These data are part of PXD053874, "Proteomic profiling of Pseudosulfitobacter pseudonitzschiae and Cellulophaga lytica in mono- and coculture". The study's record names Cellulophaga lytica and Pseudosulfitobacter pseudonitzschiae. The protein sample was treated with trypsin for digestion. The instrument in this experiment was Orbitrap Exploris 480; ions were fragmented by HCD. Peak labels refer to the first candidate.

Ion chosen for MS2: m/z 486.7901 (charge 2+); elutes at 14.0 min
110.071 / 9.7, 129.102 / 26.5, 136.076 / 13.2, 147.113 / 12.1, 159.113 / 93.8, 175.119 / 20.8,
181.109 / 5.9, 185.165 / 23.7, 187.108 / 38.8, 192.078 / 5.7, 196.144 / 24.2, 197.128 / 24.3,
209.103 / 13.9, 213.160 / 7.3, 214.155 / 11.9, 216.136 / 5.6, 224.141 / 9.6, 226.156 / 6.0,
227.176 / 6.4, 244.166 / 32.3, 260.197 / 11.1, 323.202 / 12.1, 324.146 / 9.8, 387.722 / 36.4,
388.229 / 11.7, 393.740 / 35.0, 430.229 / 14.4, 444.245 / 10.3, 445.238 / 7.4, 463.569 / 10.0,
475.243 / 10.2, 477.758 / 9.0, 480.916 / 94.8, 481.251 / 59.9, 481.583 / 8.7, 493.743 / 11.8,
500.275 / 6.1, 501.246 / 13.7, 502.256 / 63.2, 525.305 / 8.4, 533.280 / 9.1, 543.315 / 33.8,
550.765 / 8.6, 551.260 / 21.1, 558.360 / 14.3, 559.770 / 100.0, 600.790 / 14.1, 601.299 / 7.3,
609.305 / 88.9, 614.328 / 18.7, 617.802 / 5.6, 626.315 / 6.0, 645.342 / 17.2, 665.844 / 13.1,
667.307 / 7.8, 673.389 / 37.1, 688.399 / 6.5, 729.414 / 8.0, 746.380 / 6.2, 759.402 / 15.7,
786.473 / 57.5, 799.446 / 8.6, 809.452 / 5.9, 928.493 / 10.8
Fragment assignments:
129.10: y1-H2O
147.11: y1
159.11: a2
187.11: b2
226.16: y2-H2O
244.17: y2
393.74: y7++
430.23: DSKV internal
444.25: LDSK internal
502.26: b5
558.36: y5
673.39: y6
729.41: b7
786.47: y7
Interpretation: SVLDSKVPK
Match confidence: almost certain, 99%
Modified residues: none; Molecular formula: C43H77N11O14; Theoretical neutral mass: 971.5651 Da; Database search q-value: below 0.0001; From protein: succinate dehydrogenase (Celly_1407, F0RHX0); Position in protein: 2-10; Species: Cellulophaga lytica; Residues whose order the peaks leave open: S1-V2, K6-V7